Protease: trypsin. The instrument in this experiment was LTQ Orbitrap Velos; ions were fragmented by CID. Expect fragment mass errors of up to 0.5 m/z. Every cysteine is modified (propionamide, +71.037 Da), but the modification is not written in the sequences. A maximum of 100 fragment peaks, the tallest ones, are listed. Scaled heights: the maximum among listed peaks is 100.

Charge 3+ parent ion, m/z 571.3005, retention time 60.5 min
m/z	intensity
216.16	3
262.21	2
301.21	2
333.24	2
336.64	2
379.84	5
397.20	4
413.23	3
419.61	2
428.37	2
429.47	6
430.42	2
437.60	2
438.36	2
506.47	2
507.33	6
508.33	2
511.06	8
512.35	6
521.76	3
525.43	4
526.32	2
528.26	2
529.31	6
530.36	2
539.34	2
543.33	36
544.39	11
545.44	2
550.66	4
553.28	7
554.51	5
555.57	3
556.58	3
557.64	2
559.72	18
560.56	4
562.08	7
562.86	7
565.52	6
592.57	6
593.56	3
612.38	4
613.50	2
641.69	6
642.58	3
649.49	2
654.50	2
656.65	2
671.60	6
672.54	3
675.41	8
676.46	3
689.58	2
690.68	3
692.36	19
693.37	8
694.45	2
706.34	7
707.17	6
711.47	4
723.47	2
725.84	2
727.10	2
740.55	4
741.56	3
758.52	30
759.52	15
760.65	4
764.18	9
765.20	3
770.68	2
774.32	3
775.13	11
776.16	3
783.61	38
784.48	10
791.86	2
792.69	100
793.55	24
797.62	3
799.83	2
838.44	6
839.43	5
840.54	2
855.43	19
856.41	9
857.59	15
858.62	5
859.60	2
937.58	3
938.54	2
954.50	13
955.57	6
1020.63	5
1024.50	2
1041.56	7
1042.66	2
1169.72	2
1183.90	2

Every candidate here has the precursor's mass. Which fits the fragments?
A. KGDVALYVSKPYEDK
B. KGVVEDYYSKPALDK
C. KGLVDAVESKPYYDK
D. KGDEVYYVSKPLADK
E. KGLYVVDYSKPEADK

Best fit: D
The b and y ion matches total 9 for A, 14 for B, 7 for C, 29 for D and 14 for E.

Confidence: high, 99%
Fragment assignments: y2 (262.21), b3 (301.21), y3 (333.24), y7++ (379.84), b4-NH3 (413.23), b5 (529.31), b5 isotope (530.36), y5 (543.33), y5 isotope (544.39), b6 (692.36), b6 isotope (693.37), y7 (758.52), y7 isotope (759.52), y13++ (764.18), b14-NH3++ (775.13), b14++ (783.61), y14++ (792.69), b7 (855.43), b7 isotope (856.41), y8 (857.59), y8 isotope (858.62), b8 (954.50), b8 isotope (955.57), y9 (1020.63), b9 (1041.56), b9 isotope (1042.66), b10 (1169.72)